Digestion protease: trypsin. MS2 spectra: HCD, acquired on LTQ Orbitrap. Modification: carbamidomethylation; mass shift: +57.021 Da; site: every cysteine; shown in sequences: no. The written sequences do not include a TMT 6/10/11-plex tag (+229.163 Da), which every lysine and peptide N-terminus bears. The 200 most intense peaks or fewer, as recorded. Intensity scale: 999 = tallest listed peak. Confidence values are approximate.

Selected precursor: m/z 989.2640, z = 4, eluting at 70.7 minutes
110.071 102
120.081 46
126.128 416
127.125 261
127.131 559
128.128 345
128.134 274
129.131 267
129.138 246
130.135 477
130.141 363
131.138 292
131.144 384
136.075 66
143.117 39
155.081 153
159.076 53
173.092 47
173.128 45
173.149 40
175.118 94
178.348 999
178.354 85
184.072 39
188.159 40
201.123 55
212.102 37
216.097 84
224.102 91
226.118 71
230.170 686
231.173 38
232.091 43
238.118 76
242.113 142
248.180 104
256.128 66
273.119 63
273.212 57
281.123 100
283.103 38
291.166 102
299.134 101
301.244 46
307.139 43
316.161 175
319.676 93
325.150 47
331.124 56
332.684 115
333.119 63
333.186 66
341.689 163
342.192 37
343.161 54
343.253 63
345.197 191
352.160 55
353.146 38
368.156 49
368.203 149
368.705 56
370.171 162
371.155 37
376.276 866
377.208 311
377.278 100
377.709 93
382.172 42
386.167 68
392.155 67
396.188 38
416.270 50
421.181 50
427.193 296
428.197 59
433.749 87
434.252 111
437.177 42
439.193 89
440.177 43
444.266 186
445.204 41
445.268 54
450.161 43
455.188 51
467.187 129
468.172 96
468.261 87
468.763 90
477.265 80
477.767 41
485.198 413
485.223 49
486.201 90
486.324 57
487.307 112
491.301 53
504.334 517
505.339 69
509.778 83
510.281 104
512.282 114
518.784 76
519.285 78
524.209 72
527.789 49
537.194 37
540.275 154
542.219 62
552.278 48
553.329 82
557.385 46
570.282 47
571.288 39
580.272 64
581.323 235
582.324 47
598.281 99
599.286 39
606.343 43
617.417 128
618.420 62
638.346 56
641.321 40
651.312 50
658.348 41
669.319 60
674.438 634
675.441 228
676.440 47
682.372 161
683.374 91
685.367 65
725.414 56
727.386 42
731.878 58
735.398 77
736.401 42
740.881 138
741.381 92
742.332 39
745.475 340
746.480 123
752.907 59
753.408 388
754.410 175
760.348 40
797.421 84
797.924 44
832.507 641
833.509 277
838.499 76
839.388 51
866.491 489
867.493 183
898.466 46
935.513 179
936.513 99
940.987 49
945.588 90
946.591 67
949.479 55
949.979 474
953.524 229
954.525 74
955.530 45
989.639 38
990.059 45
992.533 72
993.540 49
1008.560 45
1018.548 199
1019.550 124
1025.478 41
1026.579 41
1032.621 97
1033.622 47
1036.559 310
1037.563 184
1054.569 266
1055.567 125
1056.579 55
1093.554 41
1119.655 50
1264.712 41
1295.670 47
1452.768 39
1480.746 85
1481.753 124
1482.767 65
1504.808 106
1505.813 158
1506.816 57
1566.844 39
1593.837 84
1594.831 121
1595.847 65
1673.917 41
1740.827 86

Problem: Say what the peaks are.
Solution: 376.276 = y1 +K, 504.334 = y2 +Q, 617.417 = y3 +L, 674.438 = y4 +G, 745.475 = y5 +A, 832.507 = y6 +S, 945.588 = y7 +I, 1032.621 = y8 +S, 1119.655 = y9 +S, 1504.808 = y14, 752.907 = y14(2+), 345.197 = b1 +D, 444.266 = b2 +V, 581.323 = b3 +H, 291.166 = b3(2+), 682.372 = b4 +T, 341.689 = b4(2+), 753.408 = b5 +A, 377.208 = b5(2+), 866.491 = b6 +L, 433.749 = b6(2+), 953.524 = b7 +S, 477.265 = b7(2+), 1054.569 = b8 +T, 527.789 = b8(2+), 1295.670 = b11 +PGS, 1480.746 = b13 +GQ, 740.881 = b13(2+), 1593.837 = b14 +L, 797.421 = b14(2+), 486.324 = y2-18, 487.307 = y2-17, 332.684 = b4-18(2+), 735.398 = b5-18, 368.203 = b5-18(2+), 935.513 = b7-18, 468.261 = b7-18(2+), 1036.559 = b8-18, 518.784 = b8-18(2+), 731.878 = b13-18(2+), 416.270 = a2, 553.329 = a3, 725.414 = a5, 838.499 = a6, 1026.579 = a8, 1452.768 = a13, 155.081 = internal PG, 159.076 = internal GT, 173.092 = internal TA, 173.128 = internal LS-28, 201.123 = internal LS, 216.097 = internal TN, 224.102 = internal PGS-18, 232.091 = internal SGS, 238.118 = internal TPG-18, 242.113 = internal PGS, 256.128 = internal TPG, 273.119 = internal SGQ, 299.134 = internal PGSG, 331.124 = internal TND, 343.161 = internal NDL, 370.171 = internal PGTN, 386.167 = internal PGSGS, 427.193 = internal PGSGQ, 485.198 = internal PGTND, 540.275 = internal PGSGQL, 598.281 = internal PGTNDL, 110.071 = imm(H), 230.170 = tag ion, 126.128 = tag reporter, 127.125 = tag reporter, 127.131 = tag reporter, 128.128 = tag reporter, 128.134 = tag reporter, 129.131 = tag reporter, 129.138 = tag reporter, 130.135 = tag reporter, 130.141 = tag reporter, 131.138 = tag reporter, 131.144 = tag reporter, 231.173 = tag ion iso1, 333.186 = b4-18(2+) iso1, 342.192 = b4(2+) iso1, 368.705 = b5-18(2+) iso1, 377.278 = y1 iso1, 377.709 = b5(2+) iso1, 428.197 = internal PGSGQ iso1, 445.268 = b2 iso1, 468.763 = b7-18(2+) iso1, 477.767 = b7(2+) iso1, 486.201 = internal PGTND iso1, 505.339 = y2 iso1, 519.285 = b8-18(2+) iso1, 582.324 = b3 iso1, 599.286 = internal PGTNDL iso1, 618.420 = y3 iso1, 675.441 = y4 iso1, 676.440 = y4 iso2, 683.374 = b4 iso1, 736.401 = b5-18 iso1, 741.381 = b13(2+) iso1, 746.480 = y5 iso1, 754.410 = b5 iso1, 797.924 = b14(2+) iso1, 833.509 = y6 iso1, 867.493 = b6 iso1, 936.513 = b7-18 iso1, 946.591 = y7 iso1, 954.525 = b7 iso1, 955.530 = b7 iso2, 1033.622 = y8 iso1, 1037.563 = b8-18 iso1, 1055.567 = b8 iso1, 1056.579 = b8 iso2, 1481.753 = b13 iso1, 1482.767 = b13 iso2, 1505.813 = y14 iso1, 1506.816 = y14 iso2, 1594.831 = b14 iso1, 1595.847 = b14 iso2

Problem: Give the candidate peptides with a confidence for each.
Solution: DVHTALSTPGSGQLPGTNDLASTPGSGSSSISAGLQK
Conf.: 99%

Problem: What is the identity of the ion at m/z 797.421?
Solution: The peak at m/z 797.421 is b14(2+): the first 14 residues (DVHTALSTPGSGQL), charge 2+.

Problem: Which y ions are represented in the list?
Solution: y1, y2, y3, y4, y5, y6, y7, y8, y9 and y14.

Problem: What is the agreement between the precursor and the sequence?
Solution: Expected m/z 989.2669; deviation -2.9 ppm.

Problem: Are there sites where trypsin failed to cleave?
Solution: Missed sites: 0.